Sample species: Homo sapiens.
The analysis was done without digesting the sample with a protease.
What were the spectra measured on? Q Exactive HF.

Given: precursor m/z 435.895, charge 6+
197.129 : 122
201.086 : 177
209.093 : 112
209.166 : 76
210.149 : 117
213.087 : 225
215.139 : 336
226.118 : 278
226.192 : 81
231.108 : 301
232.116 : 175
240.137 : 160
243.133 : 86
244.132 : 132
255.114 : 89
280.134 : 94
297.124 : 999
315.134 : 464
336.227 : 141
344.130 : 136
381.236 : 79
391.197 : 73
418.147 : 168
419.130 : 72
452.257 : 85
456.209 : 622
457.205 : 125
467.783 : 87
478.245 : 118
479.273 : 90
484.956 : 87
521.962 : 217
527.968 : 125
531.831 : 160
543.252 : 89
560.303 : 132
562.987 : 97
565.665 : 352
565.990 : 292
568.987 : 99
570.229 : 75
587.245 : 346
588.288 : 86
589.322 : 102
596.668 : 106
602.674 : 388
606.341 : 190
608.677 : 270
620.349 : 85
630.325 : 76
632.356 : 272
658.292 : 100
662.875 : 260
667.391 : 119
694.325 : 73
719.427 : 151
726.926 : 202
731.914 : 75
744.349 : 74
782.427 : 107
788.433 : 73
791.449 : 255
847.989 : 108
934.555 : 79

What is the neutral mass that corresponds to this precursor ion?
The m/z less the proton mass (1.00728), all multiplied by 6, is 2609.326 Da.

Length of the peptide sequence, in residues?
22 residues.

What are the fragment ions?
478.245 = y4+, 606.341 = y5+ +K, 719.427 = y6+ +L, 934.555 = y8+ +SK, 467.783 = y8++, 531.831 = y9++ +K, 662.875 = y11++ +FD, 726.926 = y12++ +K, 484.956 = y12+++, 791.449 = y13++ +E, 527.968 = y13+++, 847.989 = y14++ +I, 565.665 = y14+++, 608.677 = y15+++ +E, 632.356 = y16+++ +A, 589.322 = y5-NH3+, 344.130 = PDM internal, 391.197 = KFD internal, 456.209 = DKPD internal

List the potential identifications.
[+42.0106]-SDKPDMAEIEKFDKSKLKKTET (0.95)

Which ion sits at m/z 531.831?
The peak at m/z 531.831 is assigned to y9++, which represents the last 9 residues (KSKLKKTET), charge 2+.

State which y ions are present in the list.
y4, y5, y6, y8, y9, y11, y12, y13, y14, y15 and y16.

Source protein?
Thymosin beta-4 (TMSB4X, P62328), residues 2 to 23.